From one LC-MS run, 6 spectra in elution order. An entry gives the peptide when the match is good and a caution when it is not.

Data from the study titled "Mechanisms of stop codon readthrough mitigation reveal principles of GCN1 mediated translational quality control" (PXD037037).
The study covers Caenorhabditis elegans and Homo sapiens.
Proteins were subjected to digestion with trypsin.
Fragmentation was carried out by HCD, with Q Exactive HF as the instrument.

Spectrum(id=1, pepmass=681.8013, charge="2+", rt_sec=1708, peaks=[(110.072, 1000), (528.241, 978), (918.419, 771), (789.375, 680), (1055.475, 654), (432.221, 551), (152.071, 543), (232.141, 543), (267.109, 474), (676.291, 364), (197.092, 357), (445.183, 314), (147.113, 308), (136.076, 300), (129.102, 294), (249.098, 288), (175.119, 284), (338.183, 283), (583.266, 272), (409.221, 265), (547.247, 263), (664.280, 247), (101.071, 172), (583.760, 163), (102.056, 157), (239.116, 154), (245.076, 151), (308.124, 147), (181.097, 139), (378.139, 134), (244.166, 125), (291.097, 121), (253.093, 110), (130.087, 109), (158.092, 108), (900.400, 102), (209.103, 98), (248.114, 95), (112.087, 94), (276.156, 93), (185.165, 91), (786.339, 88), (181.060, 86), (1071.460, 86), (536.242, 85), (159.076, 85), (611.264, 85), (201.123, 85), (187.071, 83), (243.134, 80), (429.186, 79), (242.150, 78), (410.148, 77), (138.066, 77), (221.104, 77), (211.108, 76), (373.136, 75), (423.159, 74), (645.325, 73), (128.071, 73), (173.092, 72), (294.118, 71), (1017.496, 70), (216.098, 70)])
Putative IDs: no confident match

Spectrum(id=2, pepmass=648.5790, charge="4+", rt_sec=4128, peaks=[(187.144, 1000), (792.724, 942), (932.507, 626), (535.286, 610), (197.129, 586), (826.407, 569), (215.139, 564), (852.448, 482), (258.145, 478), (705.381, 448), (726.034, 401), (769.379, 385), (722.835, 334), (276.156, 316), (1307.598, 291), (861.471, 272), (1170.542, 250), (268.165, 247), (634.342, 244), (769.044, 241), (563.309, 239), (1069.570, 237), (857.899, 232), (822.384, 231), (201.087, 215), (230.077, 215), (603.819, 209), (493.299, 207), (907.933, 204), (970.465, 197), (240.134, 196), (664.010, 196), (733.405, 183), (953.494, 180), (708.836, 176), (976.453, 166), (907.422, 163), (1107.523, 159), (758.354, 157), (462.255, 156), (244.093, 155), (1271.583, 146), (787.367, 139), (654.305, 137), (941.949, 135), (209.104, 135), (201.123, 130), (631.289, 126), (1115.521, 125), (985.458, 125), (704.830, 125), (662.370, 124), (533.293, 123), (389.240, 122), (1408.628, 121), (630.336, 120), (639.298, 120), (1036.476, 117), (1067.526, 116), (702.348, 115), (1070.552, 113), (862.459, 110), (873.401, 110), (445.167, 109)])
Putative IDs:
1) LTAEADANRLEAEHHAQAVSSLEK at M+1 - high
Theoretical neutral mass: 2589.2783 Da
Protein match: Myosin-2 (myo-2, P12845)
Residues the ladder does not order: A7-E13, E23-K24
What each peak is:
| m/z | ion |
|---|---|
| 187.14 | a2 |
| 197.13 | b2-H2O |
| 201.09 | int AE |
| 201.12 | int SL |
| 209.10 | int HA |
| 215.14 | b2 |
| 258.15 | y2-H2O |
| 268.17 | b3-H2O |
| 276.16 | y2 |
| 389.24 | y3 |
| 535.29 | y10++ |
| 563.31 | y5 |
| 603.82 | y11++ |
| 654.31 | b7-H2O |
| 662.37 | y6 |
| 664.01 | y18+++ |
| 702.35 | y19+++ |
| 726.03 | y20+++ |
| 733.41 | y7 |
| 769.04 | y21+++ |
| 769.38 | y21+++ isotope |
| 792.72 | y22+++ |
| 826.41 | y23+++ |
| 861.47 | y8 |
| 932.51 | y9 |
| 1069.57 | y10 |

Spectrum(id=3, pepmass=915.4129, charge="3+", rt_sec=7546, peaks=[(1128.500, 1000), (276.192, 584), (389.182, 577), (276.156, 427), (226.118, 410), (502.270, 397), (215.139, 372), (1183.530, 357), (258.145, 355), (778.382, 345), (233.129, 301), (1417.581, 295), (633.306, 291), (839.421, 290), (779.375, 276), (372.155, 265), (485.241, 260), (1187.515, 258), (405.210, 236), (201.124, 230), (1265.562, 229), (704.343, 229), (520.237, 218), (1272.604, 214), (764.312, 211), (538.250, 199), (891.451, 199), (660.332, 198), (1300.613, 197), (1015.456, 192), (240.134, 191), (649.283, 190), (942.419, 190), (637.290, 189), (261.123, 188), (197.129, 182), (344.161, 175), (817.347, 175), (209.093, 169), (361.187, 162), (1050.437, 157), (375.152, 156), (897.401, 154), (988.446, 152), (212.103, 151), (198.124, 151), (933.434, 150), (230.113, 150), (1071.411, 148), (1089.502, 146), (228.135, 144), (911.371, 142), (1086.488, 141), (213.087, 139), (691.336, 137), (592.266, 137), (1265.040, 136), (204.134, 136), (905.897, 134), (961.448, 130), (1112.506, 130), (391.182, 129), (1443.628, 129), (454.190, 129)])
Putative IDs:
1) LTGTDPEEVIRN[Deamidated]AFQC[Carbamidomethyl]FDEDNSGK at M+1 - medium
2) LTGTDPEEVIRNAFQ[Deamidated]C[Carbamidomethyl]FDEDNSGK at M+1 - very low
Protein match: Myosin regulatory light chain (mlc-4, Q09510)
What each peak is (first sequence):
| m/z | ion |
|---|---|
| 197.13 | b2-H2O |
| 204.13 | y2 |
| 215.14 | b2 |
| 375.15 | int TGTD |
| 405.21 | y4 |
| 520.24 | y5 |
| 649.28 | y6 |
| 764.31 | y7 |
| 911.37 | y8 |
| 942.42 | y16-NH3++ |
| 1015.46 | y17++ |
| 1071.41 | y9 |
| 1112.51 | b19++ |
| 1128.50 | y19++ |
| 1265.04 | y22++ |
| 1417.58 | y12 |

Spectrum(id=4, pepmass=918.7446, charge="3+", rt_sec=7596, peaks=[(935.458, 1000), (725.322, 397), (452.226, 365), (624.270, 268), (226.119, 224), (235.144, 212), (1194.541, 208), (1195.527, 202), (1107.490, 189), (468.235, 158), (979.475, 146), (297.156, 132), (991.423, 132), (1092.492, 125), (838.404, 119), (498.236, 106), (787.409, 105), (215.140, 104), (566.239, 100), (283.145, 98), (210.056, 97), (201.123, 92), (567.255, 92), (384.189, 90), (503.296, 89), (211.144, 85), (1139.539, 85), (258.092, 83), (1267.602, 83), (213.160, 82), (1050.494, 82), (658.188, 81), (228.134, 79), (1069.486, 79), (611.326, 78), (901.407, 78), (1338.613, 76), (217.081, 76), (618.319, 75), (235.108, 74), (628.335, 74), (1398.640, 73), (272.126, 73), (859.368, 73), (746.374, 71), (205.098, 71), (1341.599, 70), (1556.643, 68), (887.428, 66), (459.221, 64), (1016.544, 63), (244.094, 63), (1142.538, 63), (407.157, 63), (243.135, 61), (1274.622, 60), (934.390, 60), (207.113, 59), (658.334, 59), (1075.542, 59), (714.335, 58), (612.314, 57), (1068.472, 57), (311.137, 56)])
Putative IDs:
1) YVPQASNSSGFDTGFSGDPLTGDGGYR at M+2 - medium
2) YVPQASN[Deamidated]SSGFDTGFSGDPLTGDGGYR at M+1 - very low
The 1 Da shift has two readings: isotope or deamidation.
Protein match: Ubiquitin fusion degradation protein 3 homolog (ufd-3, G5EES6)
What each peak is (first sequence):
| m/z | ion |
|---|---|
| 205.10 | int GF |
| 207.11 | int FS-CO |
| 211.14 | int PL |
| 215.14 | int LT |
| 217.08 | int DT |
| 226.12 | int PQ |
| 235.11 | int FS |
| 235.14 | a2 |
| 297.16 | int PQA |
| 384.19 | int PQAS |
| 407.16 | int SGFD |
| 452.23 | y4 |
| 459.22 | y9-H2O++ |
| 468.24 | y9++ |
| 567.26 | y5 |
| 624.27 | y6 |
| 725.32 | y7 |
| 838.40 | y8 |
| 935.46 | y9 |
| 1050.49 | y10 |
| 1107.49 | y11 |
| 1194.54 | y12 |
| 1341.60 | y13 |
| 1398.64 | y14 |

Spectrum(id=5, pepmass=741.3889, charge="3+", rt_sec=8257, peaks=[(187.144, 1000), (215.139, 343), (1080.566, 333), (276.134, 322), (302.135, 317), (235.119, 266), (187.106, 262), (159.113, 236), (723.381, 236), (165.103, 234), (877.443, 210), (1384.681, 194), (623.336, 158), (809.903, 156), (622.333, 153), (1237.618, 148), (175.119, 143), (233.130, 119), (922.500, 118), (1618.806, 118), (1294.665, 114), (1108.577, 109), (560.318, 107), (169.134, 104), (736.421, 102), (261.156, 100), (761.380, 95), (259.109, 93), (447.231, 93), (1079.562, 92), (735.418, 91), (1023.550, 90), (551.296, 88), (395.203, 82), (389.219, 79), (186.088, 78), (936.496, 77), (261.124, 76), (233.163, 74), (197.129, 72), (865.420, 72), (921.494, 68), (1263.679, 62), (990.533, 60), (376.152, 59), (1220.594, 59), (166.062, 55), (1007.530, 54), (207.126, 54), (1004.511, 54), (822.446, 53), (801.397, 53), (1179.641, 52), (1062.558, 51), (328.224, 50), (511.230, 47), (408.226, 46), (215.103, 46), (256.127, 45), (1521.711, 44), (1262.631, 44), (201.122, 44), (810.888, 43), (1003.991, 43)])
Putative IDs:
1) TIIFQPHFETANVYLNSAR at M+1 - high
Theoretical neutral mass: 2220.1328 Da
Protein match: Altered inheritance of mitochondria protein 36, mitochondrial (C30H6.9, Q9XVR5)
Residues the ladder does not order: T1-I2, F4-Q5, N16-A18
What each peak is:
| m/z | ion |
|---|---|
| 175.12 | y1 |
| 186.09 | int AN |
| 187.14 | a2 |
| 197.13 | b2-H2O |
| 207.13 | int PH-CO |
| 215.14 | b2 |
| 235.12 | int PH |
| 276.13 | int FQ |
| 302.14 | int ETA |
| 328.22 | b3 |
| 389.22 | int IFQ |
| 447.23 | y4 |
| 511.23 | int PHFE |
| 560.32 | y5 |
| 723.38 | y6 |
| 761.38 | y13++ |
| 801.40 | y14-NH3++ |
| 809.90 | y14++ |
| 822.45 | y7 |
| 865.42 | y15-NH3++ |
| 936.50 | y8 |
| 1007.53 | y9 |
| 1108.58 | y10 |
| 1220.59 | y11-NH3 |
| 1237.62 | y11 |
| 1384.68 | y12 |
| 1618.81 | y14 |

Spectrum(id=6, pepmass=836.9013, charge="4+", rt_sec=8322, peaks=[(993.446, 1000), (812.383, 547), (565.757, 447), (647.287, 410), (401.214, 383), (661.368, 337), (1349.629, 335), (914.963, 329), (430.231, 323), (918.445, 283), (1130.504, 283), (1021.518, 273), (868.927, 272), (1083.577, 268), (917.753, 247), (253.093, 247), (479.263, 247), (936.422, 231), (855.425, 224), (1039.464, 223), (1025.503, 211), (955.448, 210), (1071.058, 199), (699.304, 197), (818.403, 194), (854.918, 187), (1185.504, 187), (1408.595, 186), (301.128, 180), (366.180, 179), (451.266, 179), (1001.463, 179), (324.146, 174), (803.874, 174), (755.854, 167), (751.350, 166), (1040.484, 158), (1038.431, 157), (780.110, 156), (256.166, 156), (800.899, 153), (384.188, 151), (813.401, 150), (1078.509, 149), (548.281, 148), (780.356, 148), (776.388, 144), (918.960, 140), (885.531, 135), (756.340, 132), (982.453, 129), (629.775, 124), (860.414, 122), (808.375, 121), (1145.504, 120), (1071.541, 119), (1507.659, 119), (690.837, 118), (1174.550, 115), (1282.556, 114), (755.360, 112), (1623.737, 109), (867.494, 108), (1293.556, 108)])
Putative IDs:
1) LLDHISDRLDSDEGGIVVDYHGC[Carbamidomethyl]DLFPER at M+2 - high
Theoretical neutral mass: 3341.5623 Da
Protein match: Adenylate kinase isoenzyme 6 homolog (E02H1.6, Q09527)
Residues the ladder does not order: L1-H4, S6-S11, P27-R29
What each peak is:
| m/z | ion |
|---|---|
| 253.09 | int DH |
| 301.13 | int YH |
| 366.18 | int LDH |
| 384.19 | y3-NH3 |
| 401.21 | y3 |
| 451.27 | a4 |
| 479.26 | b4 |
| 548.28 | y4 |
| 565.76 | y9++ |
| 647.29 | y10++ |
| 661.37 | y5 |
| 690.84 | b12++ |
| 755.36 | b13++ |
| 776.39 | y6 |
| 803.87 | y13++ |
| 812.38 | b15++ |
| 860.41 | y14++ |
| 868.93 | b16++ |
| 917.75 | y24+++ |
| 918.45 | b17++ |
| 936.42 | y7 |
| 955.45 | y25+++ |
| 993.45 | y8 |
| 1025.50 | b19++ |
| 1039.46 | y18++ |
| 1130.50 | y9 |
| 1293.56 | y10 |
| 1408.60 | y11 |
| 1507.66 | y12 |
| 1623.74 | b15 |